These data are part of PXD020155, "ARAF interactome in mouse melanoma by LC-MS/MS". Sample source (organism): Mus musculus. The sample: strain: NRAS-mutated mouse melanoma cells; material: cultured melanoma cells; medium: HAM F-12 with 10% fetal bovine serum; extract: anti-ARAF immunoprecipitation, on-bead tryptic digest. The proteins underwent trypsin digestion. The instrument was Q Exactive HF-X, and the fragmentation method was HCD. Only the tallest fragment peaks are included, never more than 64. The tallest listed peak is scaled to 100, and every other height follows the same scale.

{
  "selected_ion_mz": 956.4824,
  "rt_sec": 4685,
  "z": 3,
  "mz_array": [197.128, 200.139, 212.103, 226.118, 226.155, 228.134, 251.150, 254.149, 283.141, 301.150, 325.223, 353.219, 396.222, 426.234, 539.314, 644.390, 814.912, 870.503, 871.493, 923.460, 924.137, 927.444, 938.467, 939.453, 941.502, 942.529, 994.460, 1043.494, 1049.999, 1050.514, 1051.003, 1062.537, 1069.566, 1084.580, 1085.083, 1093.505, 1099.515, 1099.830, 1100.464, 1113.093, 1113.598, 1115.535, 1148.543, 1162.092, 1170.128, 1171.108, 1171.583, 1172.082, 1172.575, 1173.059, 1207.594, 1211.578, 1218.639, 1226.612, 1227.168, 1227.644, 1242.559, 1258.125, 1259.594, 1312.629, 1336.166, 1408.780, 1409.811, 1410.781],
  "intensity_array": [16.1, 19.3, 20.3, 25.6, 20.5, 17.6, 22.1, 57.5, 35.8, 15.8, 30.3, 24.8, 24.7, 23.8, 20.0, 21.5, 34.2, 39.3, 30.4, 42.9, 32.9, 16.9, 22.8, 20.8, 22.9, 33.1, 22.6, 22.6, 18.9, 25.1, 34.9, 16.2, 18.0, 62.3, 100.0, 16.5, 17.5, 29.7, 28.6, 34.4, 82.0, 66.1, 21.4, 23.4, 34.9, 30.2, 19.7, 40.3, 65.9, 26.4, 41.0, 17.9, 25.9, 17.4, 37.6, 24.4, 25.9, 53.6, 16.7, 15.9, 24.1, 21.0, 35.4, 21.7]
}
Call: VPGVTAIELDEDTGTFRIYGESAEAVK
Assignment confidence: good, 90%
Intensity explained: 32% | Backbone bonds with an ion: 11 of 26 | Protein's organism: Mus musculus | Order not shown by the fragments: D10-D12, T13-A23, E24-K27
Ion assignments: 197.128: b2+ | 226.155: a3+ | 254.149: b3+ | 325.223: a4+ | 353.219: b4+ | 426.234: internal PGVTA | 814.912: y15++ | 923.460: y26+++ | 994.460: y18++ | 1051.003: y19++ | 1115.535: y20++ | 1172.082: y21++ | 1172.575: y21++ 13C | 1207.594: y22++ | 1211.578: b23++ | 1258.125: y23++ | 1336.166: y25++